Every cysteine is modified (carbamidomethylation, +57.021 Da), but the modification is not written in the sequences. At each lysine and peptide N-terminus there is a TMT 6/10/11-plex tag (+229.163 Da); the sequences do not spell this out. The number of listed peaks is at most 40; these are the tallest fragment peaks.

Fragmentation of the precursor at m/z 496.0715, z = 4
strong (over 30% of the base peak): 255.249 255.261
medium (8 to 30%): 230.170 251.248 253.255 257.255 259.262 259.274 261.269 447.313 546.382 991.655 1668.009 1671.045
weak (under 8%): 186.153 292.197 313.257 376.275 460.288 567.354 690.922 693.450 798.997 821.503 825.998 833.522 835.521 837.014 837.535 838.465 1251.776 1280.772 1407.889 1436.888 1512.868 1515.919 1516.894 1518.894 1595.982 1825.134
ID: SKKEQFVAK - 90%
Chemical formula: C80[13C]16H161N17[15N]4O22
Monoisotopic mass: 1980.2543 Da
Cleavages seen: 5 of 8
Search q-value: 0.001
Protein: Uncharacterized protein (MGAL_10B055462, A0A8B6GZE3)
Position in protein: 352-360
Taxon: Mytilus galloprovincialis
Measured neutral mass: 1980.257 Da
Residues whose order the peaks leave open: S1-E4
Fragment assignments: 230.170 = whole tag, 447.313 = y2, 546.382 = y3, 376.275 = y1, 693.450 = y4, 821.503 = y5

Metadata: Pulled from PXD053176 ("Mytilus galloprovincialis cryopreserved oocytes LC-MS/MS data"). Sample species: Mytilus galloprovincialis. Protein digestion was performed with trypsin. The data come from LTQ Orbitrap Elite.